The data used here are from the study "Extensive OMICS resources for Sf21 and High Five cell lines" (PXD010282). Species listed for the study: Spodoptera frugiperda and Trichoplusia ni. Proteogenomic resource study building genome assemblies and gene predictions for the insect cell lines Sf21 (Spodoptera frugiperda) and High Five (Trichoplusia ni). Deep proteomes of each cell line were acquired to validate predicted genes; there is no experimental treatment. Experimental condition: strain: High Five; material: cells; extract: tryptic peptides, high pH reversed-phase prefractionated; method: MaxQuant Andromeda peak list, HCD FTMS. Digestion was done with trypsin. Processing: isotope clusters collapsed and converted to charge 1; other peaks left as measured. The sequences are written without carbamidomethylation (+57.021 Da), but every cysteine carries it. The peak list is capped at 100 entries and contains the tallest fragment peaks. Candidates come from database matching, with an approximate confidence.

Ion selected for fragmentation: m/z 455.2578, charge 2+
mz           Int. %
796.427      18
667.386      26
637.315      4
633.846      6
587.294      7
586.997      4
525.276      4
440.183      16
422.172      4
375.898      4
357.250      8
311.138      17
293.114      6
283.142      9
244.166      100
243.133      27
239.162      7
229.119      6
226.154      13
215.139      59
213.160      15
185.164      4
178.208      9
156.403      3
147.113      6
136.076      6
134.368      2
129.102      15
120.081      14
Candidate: LEYFIPK (95%)
Modifications: none; Calculated mass: 908.5008 Da; Precursor error: +0.3 ppm; Matched intensity: 82%; Cleavages seen: 5 of 6; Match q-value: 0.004; Measured neutral mass: 908.501 Da; Order not shown by the fragments: Y3-F4
What each peak is: 120.081 -> imm(F); 129.102 -> y1-H2O; 136.076 -> imm(Y); 147.113 -> y1; 215.139 -> a2; 226.154 -> y2-H2O; 243.133 -> b2; 244.166 -> y2; 283.142 -> internal YF-CO; 293.114 -> internal EY; 311.138 -> internal YF; 357.250 -> y3; 422.172 -> internal EYF-H2O; 440.183 -> internal EYF; 667.386 -> y5; 796.427 -> y6